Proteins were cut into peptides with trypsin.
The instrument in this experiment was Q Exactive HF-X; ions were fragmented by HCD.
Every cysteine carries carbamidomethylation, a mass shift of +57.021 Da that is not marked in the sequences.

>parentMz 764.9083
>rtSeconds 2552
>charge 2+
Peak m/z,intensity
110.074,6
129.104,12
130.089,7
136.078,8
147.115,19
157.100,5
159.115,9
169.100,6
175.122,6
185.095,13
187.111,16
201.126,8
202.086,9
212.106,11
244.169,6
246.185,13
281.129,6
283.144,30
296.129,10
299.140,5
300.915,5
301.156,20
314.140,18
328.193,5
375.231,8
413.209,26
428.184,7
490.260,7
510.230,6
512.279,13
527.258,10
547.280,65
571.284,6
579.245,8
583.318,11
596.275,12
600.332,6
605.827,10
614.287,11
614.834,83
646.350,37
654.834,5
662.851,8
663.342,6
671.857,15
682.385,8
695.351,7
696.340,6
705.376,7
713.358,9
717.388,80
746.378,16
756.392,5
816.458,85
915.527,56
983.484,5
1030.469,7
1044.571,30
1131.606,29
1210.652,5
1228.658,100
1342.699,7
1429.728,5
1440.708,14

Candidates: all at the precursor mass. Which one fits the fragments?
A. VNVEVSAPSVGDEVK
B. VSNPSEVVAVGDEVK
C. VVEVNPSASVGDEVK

Option B. Matched b and y ions per candidate: 7 for A, 20 for B and 8 for C.

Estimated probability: 0.99
Fragment assignments: 147.115 = y1 +K, 246.185 = y2 +V, 375.231 = y3 +E, 490.260 = y4 +D, 547.280 = y5 +G, 646.350 = y6 +V, 717.388 = y7 +A, 816.458 = y8 +V, 915.527 = y9 +V, 1044.571 = y10 +E, 1131.606 = y11 +S, 1228.658 = y12 +P, 614.834 = y12++, 1342.699 = y13 +N, 671.857 = y13++, 1429.728 = y14 +S, 187.111 = b2 +VS, 301.156 = b3 +N, 614.287 = b6 +PSE, 713.358 = b7 +V, 129.104 = y1-H2O, 130.089 = y1-NH3, 1210.652 = y12-H2O, 605.827 = y12-H2O++, 662.851 = y13-H2O++, 663.342 = y13-NH3++, 169.100 = b2-H2O, 283.144 = b3-H2O, 596.275 = b6-H2O, 695.351 = b7-H2O, 159.115 = a2, 756.392 = p-NH3++, 157.100 = internal VG, 185.095 = internal PS, 202.086 = internal SN, 212.106 = internal NP, 281.129 = internal SNP-H2O, 296.129 = internal PSE-H2O, 299.140 = internal SNP, 314.140 = internal PSE, 328.193 = internal EVV, 413.209 = internal PSEV, 428.184 = internal NPSE, 512.279 = internal PSEVV, 583.318 = internal PSEVVA